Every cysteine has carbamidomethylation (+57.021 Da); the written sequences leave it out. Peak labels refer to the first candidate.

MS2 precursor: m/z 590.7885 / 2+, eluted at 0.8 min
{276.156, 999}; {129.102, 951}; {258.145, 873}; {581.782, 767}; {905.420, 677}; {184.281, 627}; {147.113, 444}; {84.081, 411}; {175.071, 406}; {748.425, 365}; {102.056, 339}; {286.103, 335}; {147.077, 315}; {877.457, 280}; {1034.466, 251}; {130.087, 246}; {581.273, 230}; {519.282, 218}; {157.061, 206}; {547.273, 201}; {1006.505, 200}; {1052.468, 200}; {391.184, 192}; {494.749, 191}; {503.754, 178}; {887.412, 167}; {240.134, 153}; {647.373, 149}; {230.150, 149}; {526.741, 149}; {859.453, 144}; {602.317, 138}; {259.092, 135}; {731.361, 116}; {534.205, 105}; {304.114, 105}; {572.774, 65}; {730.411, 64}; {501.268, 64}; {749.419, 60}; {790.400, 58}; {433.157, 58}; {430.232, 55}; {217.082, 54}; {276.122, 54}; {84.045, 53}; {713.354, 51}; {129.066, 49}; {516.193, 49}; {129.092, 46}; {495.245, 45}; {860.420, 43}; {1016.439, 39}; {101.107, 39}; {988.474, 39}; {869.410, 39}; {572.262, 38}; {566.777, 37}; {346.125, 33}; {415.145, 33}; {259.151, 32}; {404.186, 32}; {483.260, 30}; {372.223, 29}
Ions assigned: y1 +K at 147.113; y2 +E at 276.156; y3 +D at 391.184; y4 +K at 519.282; y5 +K at 647.373; y6 +T at 748.425; y7 +E at 877.457; y8 +E at 1006.505; y8++ at 503.754; y9++ +S at 547.273; b2 +SS at 175.071; b3 +E at 304.114; b4 +E at 433.157; b5 +T at 534.205; b7 +KK at 790.400; b8 +D at 905.420; b9 +E at 1034.466; y1-H2O at 129.102; y1-NH3 at 130.087; y2-H2O at 258.145; y4-H2O at 501.268; y6-H2O at 730.411; y7-H2O at 859.453; y7-H2O++ at 430.232; y8-H2O++ at 494.749; y8-NH3++ at 495.245; b2-H2O at 157.061; b3-H2O at 286.103; b4-H2O at 415.145; b5-H2O at 516.193; b8-H2O at 887.412; a2 at 147.077; a3 at 276.122; parent-H2O++ at 581.782; SE internal at 217.082; TK internal at 230.150; EE internal at 259.092; SEE internal at 346.125; KKD internal at 372.223; E-H2O immonium at 84.045; K-NH3 immonium at 84.081; K immonium at 101.107; E immonium at 102.056
Suggested sequence: SSEETKKDEK
ID confidence: confident
PTMs: none; Formula: C47H81N13O22; Monoisotopic mass: 1179.5619 Da; Precursor mass error: +0.5 ppm; Intensity explained: 83%; Species: Homo sapiens; Measured neutral mass: 1179.562 Da; Stretches of unproven order: none

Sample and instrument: The sample under study is from Homo sapiens. Recorded for this sample: material: high-grade serous ovarian tumour tissue; clinical group: high-grade serous ovarian cancer. Digestion enzyme: trypsin. Peptide fragmentation: HCD.